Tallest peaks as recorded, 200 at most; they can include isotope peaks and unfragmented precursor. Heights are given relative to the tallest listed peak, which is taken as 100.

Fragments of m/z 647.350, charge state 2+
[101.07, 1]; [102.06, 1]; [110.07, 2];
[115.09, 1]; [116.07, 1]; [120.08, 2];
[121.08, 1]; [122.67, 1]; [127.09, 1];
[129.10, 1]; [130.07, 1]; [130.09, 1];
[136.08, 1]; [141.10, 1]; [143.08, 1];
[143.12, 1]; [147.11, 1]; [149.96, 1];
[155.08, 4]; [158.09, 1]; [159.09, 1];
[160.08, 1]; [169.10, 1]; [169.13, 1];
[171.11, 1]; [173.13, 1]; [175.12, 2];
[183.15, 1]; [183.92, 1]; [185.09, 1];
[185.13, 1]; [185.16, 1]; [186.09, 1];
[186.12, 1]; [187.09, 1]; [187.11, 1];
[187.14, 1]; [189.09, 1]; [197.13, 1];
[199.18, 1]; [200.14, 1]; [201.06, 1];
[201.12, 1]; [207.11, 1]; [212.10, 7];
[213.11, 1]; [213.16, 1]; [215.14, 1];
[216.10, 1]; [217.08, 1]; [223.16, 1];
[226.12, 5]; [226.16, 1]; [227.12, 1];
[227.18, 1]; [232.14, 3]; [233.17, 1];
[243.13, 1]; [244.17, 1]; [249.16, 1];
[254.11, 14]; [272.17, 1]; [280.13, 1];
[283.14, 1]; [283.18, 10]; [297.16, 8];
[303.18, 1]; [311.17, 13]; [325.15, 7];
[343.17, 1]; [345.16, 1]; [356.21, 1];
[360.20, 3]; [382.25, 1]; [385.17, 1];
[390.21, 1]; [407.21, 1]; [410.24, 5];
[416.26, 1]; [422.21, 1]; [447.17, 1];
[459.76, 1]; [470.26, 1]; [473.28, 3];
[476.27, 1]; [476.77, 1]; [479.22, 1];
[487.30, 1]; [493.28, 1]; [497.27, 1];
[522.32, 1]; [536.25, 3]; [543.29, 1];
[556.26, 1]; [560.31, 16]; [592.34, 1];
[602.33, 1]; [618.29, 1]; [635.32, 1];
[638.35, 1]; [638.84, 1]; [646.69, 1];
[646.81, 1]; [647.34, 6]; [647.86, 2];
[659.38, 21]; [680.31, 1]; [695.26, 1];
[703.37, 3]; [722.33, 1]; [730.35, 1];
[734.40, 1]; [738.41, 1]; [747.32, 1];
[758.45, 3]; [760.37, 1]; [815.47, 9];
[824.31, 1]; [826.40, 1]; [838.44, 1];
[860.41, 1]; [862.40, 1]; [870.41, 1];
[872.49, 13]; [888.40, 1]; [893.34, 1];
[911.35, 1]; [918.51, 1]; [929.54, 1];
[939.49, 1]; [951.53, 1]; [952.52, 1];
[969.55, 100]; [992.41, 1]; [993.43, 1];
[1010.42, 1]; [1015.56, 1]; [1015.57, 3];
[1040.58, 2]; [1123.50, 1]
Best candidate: [Gln->pyro-Glu]-QAAAPGGVVSLQGR [very high]
Modifications: cyclisation to pyroglutamate on the N-terminus
Calculated mass: 1292.6837 Da
Intensity explained: 80%
Precursor neutral mass: 1292.685 Da
Residues whose order the peaks leave open: Q1-A3
Ions assigned: 175.12 = y1, 232.14 = y2, 360.20 = y3, 473.28 = y4, 560.31 = y5, 659.38 = y6, 758.45 = y7, 815.47 = y8, 872.49 = y9, 969.55 = y10, 1040.58 = y11, 254.11 = b3, 325.15 = b4, 422.21 = b5, 479.22 = b6, 536.25 = b7, 635.32 = b8, 158.09 = y1-NH3, 343.17 = y3-NH3, 543.29 = y5-NH3, 951.53 = y10-H2O, 952.52 = y10-NH3, 476.27 = y10-H2O++, 476.77 = y10-NH3++, 618.29 = b8-NH3, 155.08 = a2, 226.12 = a3, 297.16 = a4, 115.09 = int(AA-CO), 141.10 = int(AP-CO), 143.08 = int(AA), 169.10 = int(AP), 173.13 = int(SL-CO), 186.09 = int(QG), 187.11 = int(VS), 201.12 = int(SL), 212.10 = int(PGG), 311.17 = int(AAAP), 410.24 = int(PGGVV), 497.27 = int(PGGVVS), 101.07 = imm. Q, 213.11 = int(PGG) isotope, 227.12 = a3 isotope

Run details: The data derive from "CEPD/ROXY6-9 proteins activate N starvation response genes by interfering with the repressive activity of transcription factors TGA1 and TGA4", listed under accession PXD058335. Organism(s): Arabidopsis thaliana. Experimental condition: strain: Col-0; material: root; treatment: biotin 150 µM, 1 h; extract: streptavidin pull-down of biotinylated proteins. Proteolysis: trypsin. Acquisition instrument: Q Exactive HF. Fragments with a clear isotope pattern were recalculated as singly charged ions.